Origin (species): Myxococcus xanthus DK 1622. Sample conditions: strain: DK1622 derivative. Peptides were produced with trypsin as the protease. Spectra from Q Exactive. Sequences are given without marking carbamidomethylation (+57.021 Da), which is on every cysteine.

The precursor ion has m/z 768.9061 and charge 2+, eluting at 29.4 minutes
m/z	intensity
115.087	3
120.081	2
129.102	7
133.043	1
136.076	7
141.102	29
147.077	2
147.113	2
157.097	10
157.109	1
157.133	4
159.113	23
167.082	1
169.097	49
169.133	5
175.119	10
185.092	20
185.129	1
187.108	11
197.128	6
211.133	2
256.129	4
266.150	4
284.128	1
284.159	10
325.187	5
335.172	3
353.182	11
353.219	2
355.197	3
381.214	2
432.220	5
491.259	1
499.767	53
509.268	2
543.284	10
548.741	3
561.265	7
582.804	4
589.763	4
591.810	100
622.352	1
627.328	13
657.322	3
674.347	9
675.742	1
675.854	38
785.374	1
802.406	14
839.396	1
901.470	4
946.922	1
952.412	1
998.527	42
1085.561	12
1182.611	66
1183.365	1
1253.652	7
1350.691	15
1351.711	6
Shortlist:
1) SVPAPSPVQLEQER - almost certain
Modifications: none | Formula: C66H109N19O23 | Error: +2.1 ppm | Intensity explained: 88% | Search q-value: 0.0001 | Protein's organism: Myxococcus xanthus | Observed mass: 1535.798 Da | Order taken from the database: S1-V2, Q12-E13
Ions assigned: 175.12 [y1], 432.22 [y3], 561.27 [y4], 674.35 [y5], 802.41 [y6], 901.47 [y7], 998.53 [y8], 499.77 [y8(2+)], 1085.56 [y9], 543.28 [y9(2+)], 1182.61 [y10], 591.81 [y10(2+)], 1253.65 [y11], 627.33 [y11(2+)], 1350.69 [y12], 675.85 [y12(2+)], 187.11 [b2], 284.16 [b3], 355.20 [b4], 157.11 [y1-18], 657.32 [y5-17], 785.37 [y6-17], 491.26 [y8-17(2+)], 582.80 [y10-18(2+)], 169.10 [b2-18], 266.15 [b3-18], 159.11 [a2], 157.10 [int. PS-28], 167.08 [int. PS-18], 169.13 [int. VP-28], 185.09 [int. PS], 197.13 [int. VP], 256.13 [int. APS], 325.19 [int. PVQ], 353.18 [int. PAPS], 381.21 [int. PSPV], 509.27 [int. PSPVQ], 622.35 [int. PSPVQL]